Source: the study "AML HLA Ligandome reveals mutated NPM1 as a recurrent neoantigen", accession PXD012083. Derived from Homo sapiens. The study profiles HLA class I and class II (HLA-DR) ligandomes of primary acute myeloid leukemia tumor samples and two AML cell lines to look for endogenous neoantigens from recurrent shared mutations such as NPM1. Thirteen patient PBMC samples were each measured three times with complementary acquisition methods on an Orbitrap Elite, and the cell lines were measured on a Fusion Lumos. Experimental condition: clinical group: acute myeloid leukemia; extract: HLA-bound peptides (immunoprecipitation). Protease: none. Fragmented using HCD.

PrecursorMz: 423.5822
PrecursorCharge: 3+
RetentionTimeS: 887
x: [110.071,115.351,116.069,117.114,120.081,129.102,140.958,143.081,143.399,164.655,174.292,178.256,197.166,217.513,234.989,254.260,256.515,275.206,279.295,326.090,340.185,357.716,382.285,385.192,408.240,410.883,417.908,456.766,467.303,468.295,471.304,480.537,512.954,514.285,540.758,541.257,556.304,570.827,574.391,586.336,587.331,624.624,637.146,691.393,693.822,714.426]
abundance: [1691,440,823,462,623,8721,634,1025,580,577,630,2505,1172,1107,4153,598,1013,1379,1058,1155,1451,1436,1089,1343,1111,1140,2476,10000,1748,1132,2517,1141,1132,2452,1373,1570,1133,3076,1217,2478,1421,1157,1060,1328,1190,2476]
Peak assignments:
116.069	y1
586.336	y5
714.426	y6
357.716	y6++
408.240	y7++
456.766	y8++
514.285	y9++
570.827	y10++
340.185	b3-NH3
417.908	precursor-NH3+++
Possible identities: {"KLDPTKEKRGP": "confident, 99%"}
Modified residues: none
Formula: C55H97N17O17
Precursor mass error: -0.1 ppm
Explained intensity: 35%
Cleavages seen: 7 of 10
Source protein: 28S rRNA (cytosine(4447)-C(5))-methyltransferase (NOP2, P46087)
Location: 4-14
Precursor neutral mass: 1267.725 Da